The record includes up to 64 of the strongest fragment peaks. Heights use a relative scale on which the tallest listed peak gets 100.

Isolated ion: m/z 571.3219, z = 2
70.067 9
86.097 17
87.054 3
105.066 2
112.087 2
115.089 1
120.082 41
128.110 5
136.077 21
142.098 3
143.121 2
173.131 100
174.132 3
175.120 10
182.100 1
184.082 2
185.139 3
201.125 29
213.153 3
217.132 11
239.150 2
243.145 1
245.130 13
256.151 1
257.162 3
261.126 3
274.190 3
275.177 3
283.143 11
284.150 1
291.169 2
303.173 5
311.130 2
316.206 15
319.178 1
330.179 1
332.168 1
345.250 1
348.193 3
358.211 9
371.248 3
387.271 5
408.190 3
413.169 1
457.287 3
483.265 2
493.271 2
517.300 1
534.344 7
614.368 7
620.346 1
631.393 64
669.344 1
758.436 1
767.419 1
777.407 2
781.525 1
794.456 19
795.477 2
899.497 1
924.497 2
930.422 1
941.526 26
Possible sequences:
1. SIFYPFIVR: 99%
Elemental formula: C58H84N12O12
Error: -3.4 ppm
Backbone bonds with an ion: 7 of 8
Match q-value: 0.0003
From protein: L-2-hydroxyglutarate dehydrogenase, mitochondrial (410999, A0A7M7GZX1)
Protein's organism: Apis mellifera
Peak annotations: 173.131 a2, 631.393 y5, 120.082 imm F, 201.125 b2, 941.526 y7, 136.077 imm Y, 794.456 y6, 86.097 imm L/I, 316.206 y5^2, 245.130 internal PF, 217.132 internal PF-CO, 175.120 y1, 70.067 imm P, 358.211 internal PFI, 534.344 y4, 614.368 y5-NH3, 387.271 y3, 274.190 y2, 408.190 internal FYP, 174.132 a2 iso1, 348.193 b3, 457.287 internal PFIV, 257.162 y2-NH3, 261.126 internal YP, 924.497 y7-NH3, 112.087 imm R-NH3, 330.179 b3-H2O

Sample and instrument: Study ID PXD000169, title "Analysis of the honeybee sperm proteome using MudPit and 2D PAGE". The sample is from Apis mellifera. The sample: material: sperm; time: adult male, 2-3 weeks after emergence; method: MudPIT, strong cation exchange then C18, Agilent QTOF. Cleaved with trypsin.